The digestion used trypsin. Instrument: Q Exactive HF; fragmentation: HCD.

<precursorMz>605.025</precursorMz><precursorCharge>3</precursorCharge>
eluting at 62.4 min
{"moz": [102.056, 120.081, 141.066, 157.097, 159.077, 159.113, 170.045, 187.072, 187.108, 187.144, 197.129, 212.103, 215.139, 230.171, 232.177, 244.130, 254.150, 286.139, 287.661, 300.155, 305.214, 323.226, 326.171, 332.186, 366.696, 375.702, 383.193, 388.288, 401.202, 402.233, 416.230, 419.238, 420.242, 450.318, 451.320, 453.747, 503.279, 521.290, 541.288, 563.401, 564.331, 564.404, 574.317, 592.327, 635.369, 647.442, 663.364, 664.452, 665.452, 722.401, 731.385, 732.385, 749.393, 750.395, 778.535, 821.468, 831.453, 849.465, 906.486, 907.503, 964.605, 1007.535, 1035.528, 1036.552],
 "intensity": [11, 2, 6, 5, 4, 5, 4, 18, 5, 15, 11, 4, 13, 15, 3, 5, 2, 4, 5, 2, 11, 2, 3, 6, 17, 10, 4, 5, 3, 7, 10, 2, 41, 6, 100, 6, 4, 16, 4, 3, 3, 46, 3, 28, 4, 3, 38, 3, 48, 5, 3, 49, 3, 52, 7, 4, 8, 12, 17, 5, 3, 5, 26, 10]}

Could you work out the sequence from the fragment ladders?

Precursor: m/z 605.025; charge: 3+; neutral mass: 1812.053 Da.

Here is the y series, read from the C-terminus and starting from water plus a proton (19.018):
y1 451.320: +432.302 = K(+304.21)
y2 564.404: +113.084 = L/I
y3 665.452: +101.048 = T
y4 778.535: +113.083 = L/I
y? 964.605: +186.070 = perhaps W, or A + D, or E + G (order unknown)
Between the last y ion and the whole peptide (MH+): 848.46 = an unread stretch

b-ion series, N-terminus onward, starting at 1.007 (a proton):
b1 420.242: +419.235 = maybe D, after taking off the terminal +304.21
b2 521.290: +101.048 = T
b3 592.327: +71.037 = A
b4 663.364: +71.037 = A
b5 750.395: +87.031 = S
b6 849.465: +99.070 = V
b7 906.486: +57.021 = G
b8 1035.528: +129.042 = E

These steps get as far as [gap 419.235]TAASVGELTLK(tmtpro), leaving the gaps open. Leu and Ile weigh the same, so both are written L.

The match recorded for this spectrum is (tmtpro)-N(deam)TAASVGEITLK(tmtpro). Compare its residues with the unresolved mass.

419.235 = (tmtpro)-N(deam) (calculated 419.234)
The whole peptide comes to 1812.049 Da, against 1812.053 measured.

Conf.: 99%
Ion assignments:
  102.056 imm. E
  141.066 internal AS-H2O
  157.097 internal VG
  159.077 internal AS
  159.113 internal SV-CO
  187.072 internal GE
  187.108 internal SV
  187.144 internal IT-CO
  197.129 internal IT-H2O
  215.139 internal IT
  244.130 internal TAA
  286.139 internal VGE
  300.155 internal GEI
  305.214 intact tag
  401.202 internal GEIT
  420.242 b1
  451.320 y1
  503.279 b2-H2O
  521.290 b2
  564.331 a3
  564.404 y2
  574.317 b3-H2O
  592.327 b3
  635.369 a4
  647.442 y3-H2O
  663.364 b4
  665.452 y3
  722.401 a5
  732.385 b5-H2O
  750.395 b5
  778.535 y4
  821.468 a6
  831.453 b6-H2O
  849.465 b6
  906.486 b7
  964.605 y6
  1007.535 a8
  1035.528 b8